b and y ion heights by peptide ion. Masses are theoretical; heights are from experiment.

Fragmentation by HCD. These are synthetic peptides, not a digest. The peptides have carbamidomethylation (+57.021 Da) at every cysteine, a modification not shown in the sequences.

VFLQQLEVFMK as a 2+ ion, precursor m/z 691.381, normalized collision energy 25
247.1441; 100 (b2+) | 1135.6180; 77 (y9+) | 1022.5339; 69 (y8+) | 894.4753; 67 (y7+) | 568.3126; 48 (y9++) |
766.4167; 36 (y6+) | 425.2217; 31 (y3+) | 653.3327; 26 (y5+) | 360.2282; 25 (b3+) | 641.8469; 20 (y10++) |
524.2901; 19 (y4+) | 278.1533; 15 (y2+) | 147.1128; 15 (y1+) | 511.7706; 13 (y8++) | 488.2867; 10 (b4+) |
858.4720; 9 (b7+) | 616.3453; 9 (b5+) | 1282.6864; 7 (y10+) | 957.5404; 7 (b8+) | 729.4294; 5 (b6+) |
1104.6088; 5 (b9+) | 1235.6493; 1 (b10+)

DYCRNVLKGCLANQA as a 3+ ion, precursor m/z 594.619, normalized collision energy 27
633.7896; 100 (b10++) | 921.4247; 97 (b7+) | 690.3315; 90 (b11++) | 725.8501; 87 (b12++) | 782.8716; 80 (b13++) |
808.3406; 54 (b6+) | 404.6740; 31 (b6++) | 218.1135; 28 (y2+) | 709.2722; 18 (b5+) | 332.1565; 15 (y3+) |
846.9009; 13 (b14++) | 537.2922; 13 (y10++) | 461.2160; 10 (b7++) | 279.0975; 9 (b2+) | 1049.5197; 9 (b8+) |
355.1398; 8 (b5++) | 752.3796; 7 (y13++) | 403.1936; 5 (y4+) | 439.1282; 4 (b3+)

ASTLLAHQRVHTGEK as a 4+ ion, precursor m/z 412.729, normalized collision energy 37
581.8074; 100 (y10++) | 546.2889; 89 (y9++) | 638.3495; 83 (y11++) | 434.2245; 67 (y4+) | 147.1128; 52 (y1+) |
333.1768; 52 (y3+) | 159.0764; 50 (b2+) | 954.5115; 40 (y8+) | 694.8915; 32 (y12++) | 826.4530; 22 (y7+) |
571.2834; 20 (y5+) | 477.7594; 19 (y8++) | 364.5284; 19 (y9+++) | 276.1554; 18 (y2+) | 276.1559; 18 (y7+++) |
1091.5704; 16 (y9+) | 388.2074; 13 (y10+++) | 1162.6075; 13 (y10+) | 425.9021; 13 (y11+++) | 658.3651; 12 (b12++) |
670.3519; 10 (y6+) | 413.7301; 3 (y7++)

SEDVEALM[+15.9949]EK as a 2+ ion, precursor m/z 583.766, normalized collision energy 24
950.4500; 100 (y8+) | 736.3546; 94 (y6+) | 217.0819; 67 (b2+) | 332.1089; 65 (b3+) | 607.3120; 44 (y5+) |
835.4230; 31 (y7+) | 431.1772; 24 (b4+) | 536.2748; 21 (y4+) | 423.1908; 19 (y3+) | 560.2198; 9 (b5+) |
631.2570; 6 (b6+) | 276.1554; 5 (y2+) | 475.7286; 4 (y8++) | 744.3410; 3 (b7+) | 540.2499; 3 (y9++) |
147.1128; 2 (y1+) | 891.3764; 1 (b8+) | 418.2151; 1 (y7++) | 1020.4190; 1 (b9+) | 1079.4926; 1 (y9+) |
368.6809; 1 (y6++)

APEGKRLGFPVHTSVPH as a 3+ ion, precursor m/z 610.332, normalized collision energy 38
253.1295; 100 (y2+) | 156.0768; 97 (y1+) | 673.8701; 21 (y12++) | 956.5312; 14 (b9+) | 1152.6523; 13 (b11+) |
645.3593; 12 (b12++) | 169.0972; 11 (b2+) | 339.1719; 11 (y6++) | 540.2776; 10 (y5+) | 677.3365; 9 (y6+) |
695.8831; 6 (b13++) | 739.3992; 6 (b14++) | 576.8298; 5 (b11++) | 439.2299; 4 (y4+) | 809.4628; 4 (b8+) |
352.1979; 4 (y3+) | 766.4282; 4 (y14++) | 639.3573; 3 (b6+) | 298.1397; 3 (b3+) | 478.7693; 3 (b9++) |
437.2325; 2 (y8++)

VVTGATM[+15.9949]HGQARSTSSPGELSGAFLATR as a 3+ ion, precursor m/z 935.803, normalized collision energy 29
870.4138; 100 (b9+) | 997.0085; 77 (y20++) | 1065.5380; 64 (y21++) | 199.1441; 53 (b2+) | 1304.1327; 51 (y26++) |
822.4468; 44 (y8+) | 1218.6477; 40 (y12+) | 904.4685; 39 (y18++) | 1189.5795; 30 (y23++) | 871.4180; 24 (b18++) |
1253.6088; 24 (y25++) | 794.3808; 24 (b16++) | 609.8275; 21 (y12++) | 1139.0557; 20 (y22++) | 1225.6106; 19 (b12+) |
735.4148; 18 (y7+) | 175.1190; 15 (y1+) | 968.4978; 12 (y19++) | 428.2504; 11 (b5+) | 300.1918; 11 (b3+) |
992.4813; 10 (b20++) | 1173.5608; 10 (b24++) | 1225.0980; 9 (y24++) | 607.3562; 8 (y5+) | 1392.7118; 8 (y14+) |
707.3488; 8 (b14++) | 998.4724; 8 (b10+) | 529.2980; 7 (b6+) | 750.8648; 6 (b15++) | 653.3435; 6 (y13++) |
357.2133; 6 (b4+) | 276.1666; 5 (y2+) | 347.2037; 4 (y3+) | 676.3334; 4 (b7+)

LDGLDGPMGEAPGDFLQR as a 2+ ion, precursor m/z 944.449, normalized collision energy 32
832.4312; 100 (y7+) | 903.4683; 53 (y8+) | 1089.5323; 50 (y10+) | 286.1397; 38 (b3+) | 563.3300; 33 (y4+) |
1374.6471; 32 (y13+) | 1317.6256; 26 (y12+) | 1489.6740; 19 (y14+) | 1032.5109; 16 (y9+) | 229.1183; 11 (b2+) |
175.1190; 10 (y1+) | 659.3165; 10 (y12++) | 1220.5729; 9 (y11+) | 514.2507; 8 (b5+) | 303.1775; 7 (y2+) |
416.2616; 6 (y3+) | 735.3784; 6 (y6+) | 687.8271; 4 (y13++) | 571.2722; 4 (b6+) | 678.3569; 3 (y5+) |
985.4295; 3 (b10+) | 399.2238; 3 (b4+) | 1056.4667; 3 (b11+) | 799.3655; 2 (b8+) | 1472.6362; 2 (b15+) |
856.3869; 1 (b9+) | 745.3406; 1 (y14++) | 830.3934; 1 (y16++) | 1659.7795; 1 (y16+)